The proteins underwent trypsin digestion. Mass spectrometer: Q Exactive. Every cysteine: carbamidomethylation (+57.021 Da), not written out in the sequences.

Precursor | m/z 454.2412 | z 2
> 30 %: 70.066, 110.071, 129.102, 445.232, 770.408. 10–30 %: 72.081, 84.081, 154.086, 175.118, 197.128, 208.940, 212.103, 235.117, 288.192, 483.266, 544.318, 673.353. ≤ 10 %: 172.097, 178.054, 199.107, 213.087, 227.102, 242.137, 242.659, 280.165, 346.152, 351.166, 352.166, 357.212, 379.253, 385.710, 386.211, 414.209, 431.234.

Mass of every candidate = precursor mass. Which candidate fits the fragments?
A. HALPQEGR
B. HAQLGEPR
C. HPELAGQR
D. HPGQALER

HPELAGQR, choice C. Per candidate, the matched b and y ions number 3 for A, 3 for B, 7 for C and 5 for D.

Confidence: very high
Assigned peaks:
- y1, 175.118
- y4, 431.234
- y5, 544.318
- y6, 673.353
- y7, 770.408
- y7++, 385.710
- b2, 235.117
- y4-NH3, 414.209
- b3-H2O, 346.152
- parent-H2O++, 445.232
- internal PE-CO, 199.107
- internal PE, 227.102
- immonium P, 70.066
- immonium H, 110.071